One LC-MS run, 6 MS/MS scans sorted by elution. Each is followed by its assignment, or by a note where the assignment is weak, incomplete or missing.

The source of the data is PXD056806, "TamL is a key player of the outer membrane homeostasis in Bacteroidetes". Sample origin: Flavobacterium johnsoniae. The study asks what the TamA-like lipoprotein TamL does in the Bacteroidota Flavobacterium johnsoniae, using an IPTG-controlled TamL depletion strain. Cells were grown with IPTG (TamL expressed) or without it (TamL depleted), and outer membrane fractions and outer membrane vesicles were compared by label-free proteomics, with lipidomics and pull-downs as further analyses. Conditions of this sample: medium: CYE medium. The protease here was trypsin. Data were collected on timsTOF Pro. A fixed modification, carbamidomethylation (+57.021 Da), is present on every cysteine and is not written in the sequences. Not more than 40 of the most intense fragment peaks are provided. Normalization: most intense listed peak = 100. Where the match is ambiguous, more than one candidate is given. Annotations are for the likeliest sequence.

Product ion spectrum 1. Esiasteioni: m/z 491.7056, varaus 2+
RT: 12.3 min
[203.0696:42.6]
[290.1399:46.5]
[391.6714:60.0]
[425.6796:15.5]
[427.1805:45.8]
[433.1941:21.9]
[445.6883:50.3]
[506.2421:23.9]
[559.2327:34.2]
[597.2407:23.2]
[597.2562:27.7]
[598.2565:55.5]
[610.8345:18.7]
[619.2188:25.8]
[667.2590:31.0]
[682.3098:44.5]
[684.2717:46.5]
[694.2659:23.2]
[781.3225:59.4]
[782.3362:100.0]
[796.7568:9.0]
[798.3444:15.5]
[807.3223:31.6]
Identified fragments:
| m/z | ion |
|---|---|
| 597.2407 | y4 |
| 684.2717 | y5 |
| 781.3225 | y6 |
| 667.2590 | y5-NH3 |
| 425.6796 | y7-H2O(2+) |
Possible sequences:
  GGSPSCFDR [fairly confident]
Chemical formula: C39H59N13O15S
Monoisotopic mass: 981.3974 Da

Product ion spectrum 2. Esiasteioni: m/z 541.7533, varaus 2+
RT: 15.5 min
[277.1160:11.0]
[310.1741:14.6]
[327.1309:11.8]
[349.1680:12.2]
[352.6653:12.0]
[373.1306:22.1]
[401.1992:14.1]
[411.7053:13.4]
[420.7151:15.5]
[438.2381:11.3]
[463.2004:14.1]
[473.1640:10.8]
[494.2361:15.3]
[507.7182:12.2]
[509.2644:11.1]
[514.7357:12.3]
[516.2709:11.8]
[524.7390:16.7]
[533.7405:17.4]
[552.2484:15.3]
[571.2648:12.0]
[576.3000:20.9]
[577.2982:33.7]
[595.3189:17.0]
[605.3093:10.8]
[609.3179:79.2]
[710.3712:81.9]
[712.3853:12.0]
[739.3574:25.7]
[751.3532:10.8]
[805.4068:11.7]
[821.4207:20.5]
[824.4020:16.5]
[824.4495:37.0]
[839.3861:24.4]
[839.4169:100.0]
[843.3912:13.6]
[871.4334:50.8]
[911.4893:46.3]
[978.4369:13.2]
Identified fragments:
| m/z | ion |
|---|---|
| 310.1741 | y2 |
| 609.3179 | y5 |
| 710.3712 | y6 |
| 839.4169 | y7 |
| 373.1306 | b3 |
| 411.7053 | y7-NH3(2+) |
| 401.1992 | int. TGEI |
Possible sequences:
  NEETGEIYK [confident]
Chemical formula: C46H71N11O19
Monoisotopic mass: 1081.4928 Da

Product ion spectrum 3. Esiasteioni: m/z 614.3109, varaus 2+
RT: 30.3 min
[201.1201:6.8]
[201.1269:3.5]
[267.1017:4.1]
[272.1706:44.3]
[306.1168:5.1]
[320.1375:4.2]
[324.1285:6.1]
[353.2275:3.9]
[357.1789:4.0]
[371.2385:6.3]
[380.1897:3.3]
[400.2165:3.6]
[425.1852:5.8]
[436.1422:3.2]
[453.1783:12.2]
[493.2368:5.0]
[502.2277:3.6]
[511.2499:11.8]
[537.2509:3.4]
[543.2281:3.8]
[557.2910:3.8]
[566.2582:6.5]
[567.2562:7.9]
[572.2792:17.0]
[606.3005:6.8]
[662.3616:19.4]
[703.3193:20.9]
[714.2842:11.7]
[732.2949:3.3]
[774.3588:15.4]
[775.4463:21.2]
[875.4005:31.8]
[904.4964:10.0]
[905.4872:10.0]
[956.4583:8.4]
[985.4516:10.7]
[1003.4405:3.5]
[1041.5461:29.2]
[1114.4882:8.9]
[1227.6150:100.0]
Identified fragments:
| m/z | ion |
|---|---|
| 272.1706 | y2 |
| 371.2385 | y3 |
| 662.3616 | y5 |
| 775.4463 | y6 |
| 904.4964 | y7 |
| 1041.5461 | y8 |
| 324.1285 | b3 |
| 453.1783 | b4 |
| 566.2582 | b5 |
| 956.4583 | b8 |
| 353.2275 | y3-H2O |
| 306.1168 | b3-H2O |
| 1227.6150 | precursor |
| 380.1897 | int. HEI |
Possible sequences:
  DAHEIYQVPR [confident]
Chemical formula: C54H82N16O17
Monoisotopic mass: 1226.6044 Da

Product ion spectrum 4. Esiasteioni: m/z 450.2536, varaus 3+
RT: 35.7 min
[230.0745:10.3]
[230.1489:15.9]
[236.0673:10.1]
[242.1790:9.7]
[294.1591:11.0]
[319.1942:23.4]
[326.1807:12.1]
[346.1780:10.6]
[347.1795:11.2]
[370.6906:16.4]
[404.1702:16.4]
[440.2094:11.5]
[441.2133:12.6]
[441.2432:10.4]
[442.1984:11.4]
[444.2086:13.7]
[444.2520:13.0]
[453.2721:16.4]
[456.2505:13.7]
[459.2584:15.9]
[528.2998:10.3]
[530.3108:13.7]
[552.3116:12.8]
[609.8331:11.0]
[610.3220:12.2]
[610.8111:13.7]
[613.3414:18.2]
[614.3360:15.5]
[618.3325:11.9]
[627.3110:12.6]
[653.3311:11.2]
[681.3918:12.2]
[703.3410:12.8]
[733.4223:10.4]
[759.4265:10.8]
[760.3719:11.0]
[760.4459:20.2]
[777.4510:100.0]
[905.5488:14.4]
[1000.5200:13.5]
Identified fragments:
| m/z | ion |
|---|---|
| 319.1942 | y3 |
| 777.4510 | y7 |
| 905.5488 | y8 |
| 453.2721 | y8(2+) |
| 618.3325 | y11(2+) |
| 444.2086 | b4 |
| 759.4265 | y7-H2O |
| 552.3116 | y10-NH3(2+) |
| 609.8331 | y11-NH3(2+) |
| 326.1807 | b6-H2O(2+) |
| 444.2520 | precursor-H2O(3+) |
| 346.1780 | int. PFT |
| 441.2432 | int. NTKP |
| 459.2584 | int. PFTL |
Possible sequences:
  IDNTKPFTLTAK [tentative]
  IDNTKPFTITAK [tentative]

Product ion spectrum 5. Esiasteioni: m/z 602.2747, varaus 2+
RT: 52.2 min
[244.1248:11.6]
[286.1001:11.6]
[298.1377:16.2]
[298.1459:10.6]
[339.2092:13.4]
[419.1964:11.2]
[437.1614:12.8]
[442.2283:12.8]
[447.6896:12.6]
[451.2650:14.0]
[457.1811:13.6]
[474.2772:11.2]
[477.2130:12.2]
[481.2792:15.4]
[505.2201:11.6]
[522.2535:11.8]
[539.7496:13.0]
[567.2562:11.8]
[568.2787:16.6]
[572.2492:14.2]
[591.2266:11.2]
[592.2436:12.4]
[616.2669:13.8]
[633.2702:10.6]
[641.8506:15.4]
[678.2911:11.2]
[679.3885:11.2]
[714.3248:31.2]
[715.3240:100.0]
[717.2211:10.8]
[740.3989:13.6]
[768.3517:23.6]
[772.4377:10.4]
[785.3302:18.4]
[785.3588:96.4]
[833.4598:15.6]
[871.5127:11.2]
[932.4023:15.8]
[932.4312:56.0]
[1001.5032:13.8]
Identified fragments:
| m/z | ion |
|---|---|
| 567.2562 | y4 |
| 714.3248 | y5 |
| 785.3588 | y6 |
| 932.4312 | y7 |
| 419.1964 | b4 |
Possible sequences:
  AAEFAFNYDR [fairly confident]
Chemical formula: C55H74N14O17
Monoisotopic mass: 1202.5356 Da

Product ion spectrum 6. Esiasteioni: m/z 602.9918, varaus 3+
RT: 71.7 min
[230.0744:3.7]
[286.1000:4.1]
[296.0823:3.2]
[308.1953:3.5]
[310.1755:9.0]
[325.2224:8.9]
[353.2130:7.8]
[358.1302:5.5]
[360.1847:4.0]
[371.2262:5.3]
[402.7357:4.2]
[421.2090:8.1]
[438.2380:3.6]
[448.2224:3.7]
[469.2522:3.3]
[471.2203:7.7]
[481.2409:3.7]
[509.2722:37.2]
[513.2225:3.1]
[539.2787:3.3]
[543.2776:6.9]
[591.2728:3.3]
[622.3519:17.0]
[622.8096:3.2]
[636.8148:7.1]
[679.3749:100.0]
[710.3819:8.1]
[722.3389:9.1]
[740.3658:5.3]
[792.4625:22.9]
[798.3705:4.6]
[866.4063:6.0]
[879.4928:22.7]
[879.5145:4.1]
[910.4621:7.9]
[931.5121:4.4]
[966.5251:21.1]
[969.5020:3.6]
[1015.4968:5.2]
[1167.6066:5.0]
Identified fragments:
| m/z | ion |
|---|---|
| 310.1755 | y2 |
| 438.2380 | y3 |
| 509.2722 | y4 |
| 622.3519 | y5 |
| 679.3749 | y6 |
| 792.4625 | y7 |
| 879.4928 | y8 |
| 966.5251 | y9 |
| 371.2262 | b4 |
| 1015.4968 | b10 |
| 421.2090 | y3-NH3 |
| 539.2787 | y10-NH3(2+) |
| 353.2130 | b4-H2O |
| 910.4621 | b9-H2O |
| 1167.6066 | b12-H2O |
| 471.2203 | int. LNDQ |
Possible sequences:
  GISILNDQSSLGLAQYK [confident]
Chemical formula: C79H131N21O27
Monoisotopic mass: 1805.9523 Da